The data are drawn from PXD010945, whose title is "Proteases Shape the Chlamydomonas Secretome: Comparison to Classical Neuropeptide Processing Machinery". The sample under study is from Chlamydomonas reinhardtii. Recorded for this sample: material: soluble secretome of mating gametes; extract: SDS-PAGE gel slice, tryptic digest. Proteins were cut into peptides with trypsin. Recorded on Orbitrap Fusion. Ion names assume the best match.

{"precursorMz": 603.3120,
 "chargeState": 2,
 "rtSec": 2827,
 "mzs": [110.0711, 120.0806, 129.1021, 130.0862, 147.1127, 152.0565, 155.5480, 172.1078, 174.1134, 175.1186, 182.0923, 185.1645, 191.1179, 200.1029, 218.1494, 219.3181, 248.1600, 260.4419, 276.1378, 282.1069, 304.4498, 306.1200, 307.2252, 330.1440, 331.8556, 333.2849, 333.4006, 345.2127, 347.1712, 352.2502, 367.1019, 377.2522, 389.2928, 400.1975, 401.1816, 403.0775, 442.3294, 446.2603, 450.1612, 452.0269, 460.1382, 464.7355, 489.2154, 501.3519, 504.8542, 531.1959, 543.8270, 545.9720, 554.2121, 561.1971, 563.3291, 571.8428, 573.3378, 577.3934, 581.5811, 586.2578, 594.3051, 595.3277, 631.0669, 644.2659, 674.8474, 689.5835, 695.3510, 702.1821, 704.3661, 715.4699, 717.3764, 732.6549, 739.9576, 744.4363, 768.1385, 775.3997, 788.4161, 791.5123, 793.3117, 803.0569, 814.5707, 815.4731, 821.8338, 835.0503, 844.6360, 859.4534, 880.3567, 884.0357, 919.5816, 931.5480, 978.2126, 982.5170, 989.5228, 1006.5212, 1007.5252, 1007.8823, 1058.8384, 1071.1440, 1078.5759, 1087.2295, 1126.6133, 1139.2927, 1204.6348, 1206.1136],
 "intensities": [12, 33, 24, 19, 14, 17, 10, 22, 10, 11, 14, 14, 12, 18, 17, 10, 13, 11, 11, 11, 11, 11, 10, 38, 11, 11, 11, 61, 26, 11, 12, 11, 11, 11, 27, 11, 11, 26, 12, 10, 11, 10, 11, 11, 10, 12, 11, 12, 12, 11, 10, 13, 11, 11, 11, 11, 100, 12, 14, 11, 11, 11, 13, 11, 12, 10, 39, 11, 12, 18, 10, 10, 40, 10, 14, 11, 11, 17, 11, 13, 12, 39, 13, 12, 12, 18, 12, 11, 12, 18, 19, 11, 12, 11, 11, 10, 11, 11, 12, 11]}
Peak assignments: 147.1127 [y1 +K], 248.1600 [y2 +T], 345.2127 [y3 +P], 446.2603 [y4 +T], 717.3764 [y7 +DGV], 788.4161 [y8 +A], 859.4534 [y9 +A], 1006.5212 [y10 +F], 200.1029 [b2 +QA], 347.1712 [b3 +F], 129.1021 [y1-H2O], 130.0862 [y1-NH3], 182.0923 [b2-H2O], 330.1440 [b3-NH3], 400.1975 [b4-H2O], 401.1816 [b4-NH3], 586.2578 [b6-H2O], 644.2659 [b7-NH3], 172.1078 [a2], 594.3051 [parent-H2O(2+)], 120.0806 [imm F], 1007.5252 [y10 iso1]
Top hit: QAFAADGVTPTK - 99%
Mods: none
Precursor error: +0.5 ppm
Matched intensity: 41%
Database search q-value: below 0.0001
From protein: glycine--tRNA ligase (CHLRE_10g433000v5, A0A2K3D9Z9)
Species: Chlamydomonas reinhardtii
Neutral mass: 1204.609 Da
Order not shown by the fragments: Q1-A2, D6-V8